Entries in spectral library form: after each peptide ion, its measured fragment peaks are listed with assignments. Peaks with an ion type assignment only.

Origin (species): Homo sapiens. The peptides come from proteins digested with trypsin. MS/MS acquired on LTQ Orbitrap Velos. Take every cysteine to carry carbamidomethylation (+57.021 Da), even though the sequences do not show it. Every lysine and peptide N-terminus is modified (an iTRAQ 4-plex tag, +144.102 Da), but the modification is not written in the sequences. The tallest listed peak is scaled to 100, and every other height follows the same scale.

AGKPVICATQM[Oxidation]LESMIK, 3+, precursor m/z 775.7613
133.04	8	immonium C(cam)
145.11	20	whole tag
217.08	6	int ES
230.11	6	int TQ
273.19	6	b3²⁺
291.22	100	y1
371.25	38	b5²⁺
404.30	45	y2
427.79	34	b6²⁺
507.80	46	b7²⁺
535.34	21	y3
543.32	36	b8²⁺
545.37	37	b3
584.84	47	b9-H2O²⁺
593.85	28	b9²⁺
622.37	60	y4
648.87	26	b10-H2O²⁺
657.88	35	b10²⁺
713.49	7	a5
731.40	18	b11²⁺
733.41	13	y5-H2O
741.49	22	b5
742.50	7	b5 iso1
751.41	39	y5
754.43	8	prec-CH4SO³⁺
854.57	24	b6
864.50	32	y6
947.54	11	y7-CH4SO
Probability: 99%

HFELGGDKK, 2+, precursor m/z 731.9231
110.07	5	immonium H
120.08	4	immonium F
145.11	30	whole tag
249.12	2	int FE-CO
254.17	8	a1
277.12	2	int FE
282.17	13	b1
291.22	19	y1
401.24	2	a2
429.24	7	b2
453.29	2	y6²⁺
502.28	4	int GGDK
530.28	3	a3
545.41	2	y2-H2O
558.28	15	b3
563.41	100	y2
671.37	5	b4
678.44	4	y3
735.46	7	y4
774.48	2	y5-H2O
792.48	21	y5
900.43	2	b7
905.57	10	y6
1016.61	2	y7-H2O
1034.61	2	y7
1181.67	4	y8
Probability: 99%

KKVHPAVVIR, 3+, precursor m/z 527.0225
110.07	21	immonium H
141.10	5	int PA-CO
145.11	4	whole tag
158.09	4	y1-NH3
169.10	8	int PA
175.12	31	y1
268.17	5	int PAV
271.18	3	y2-NH3
327.72	8	y6²⁺
345.26	6	b2²⁺
367.24	5	int PAVV
387.27	5	y3
394.79	11	b3²⁺
463.32	45	b4²⁺
486.34	16	y4
511.85	3	b5²⁺
547.37	18	b6²⁺
557.38	20	y5
581.88	3	y9²⁺
596.90	20	b7²⁺
637.41	3	y6-NH3
646.44	10	b8²⁺
654.43	100	y6
689.51	7	b2
760.58	4	a3
788.57	8	b3
791.49	10	y7
890.56	3	y8
897.64	4	a4
925.63	5	b4
Probability: 99%

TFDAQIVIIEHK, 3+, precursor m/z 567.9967
110.07	42	immonium H
120.08	22	immonium F
145.11	30	whole tag
214.64	9	y2²⁺
270.16	5	y3-H2O²⁺
291.22	100	y1
428.27	43	y2
508.25	24	b3
539.31	17	y3-H2O
551.30	7	a4
557.32	18	y3
579.29	21	b4
670.39	32	y4
707.35	81	b5
783.48	16	y5
784.49	9	y5 iso1
820.43	37	b6
919.50	12	b7
Probability: 99%

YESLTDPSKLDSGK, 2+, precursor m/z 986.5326
145.11	60	whole tag
280.18	20	a1
291.22	29	y1
308.17	50	b1
348.24	25	y2
360.24	4	int SK
409.22	14	a2
417.26	3	y3-H2O
435.27	100	y3
437.22	35	b2
439.28	12	int PSK-H2O
457.29	13	int PSK
496.25	16	a3
501.32	7	int KLD
506.24	70	b3-H2O
511.81	7	y7²⁺
524.25	62	b3
532.29	3	y4-H2O
550.30	25	y4
551.29	3	y4 iso1
560.33	32	y8²⁺
570.38	12	int PSKL
588.35	6	int SKLD
609.34	12	y9-NH3²⁺
619.32	23	b4-H2O
637.33	10	b4
663.38	21	y5
685.40	43	int PSKLD
720.37	12	b5-H2O
772.43	5	int PSKLDS
835.40	7	b6-H2O
853.41	18	b6
935.58	6	y6
1022.61	3	y7
1101.65	3	y8-H2O
1119.66	21	y8
Probability: 99%

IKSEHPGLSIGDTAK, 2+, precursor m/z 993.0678
110.07	5	immonium H
145.11	34	whole tag
155.08	11	int PG
230.20	5	a1
235.12	7	int HP
258.19	4	b1
268.16	8	int PGL
291.21	100	y1
342.22	3	int KS-H2O
355.20	10	int PGLS
360.23	5	int KS
362.25	47	y2
463.30	77	y3
489.28	10	int KSE
502.39	10	a2
519.30	10	b7²⁺
530.39	32	b2
560.31	4	y4-H2O
578.32	8	y4
589.43	9	a3
599.41	28	b3-H2O
610.35	7	b9-H2O²⁺
617.42	12	b3
626.34	8	int KSEH
635.35	32	y5
718.47	25	a4
728.45	14	b4-H2O
746.46	52	b4
748.43	9	y6
835.46	13	y7
855.53	36	a5
883.52	24	b5
948.55	3	y8
1005.56	3	y9
1102.62	6	y10
Probability: 99%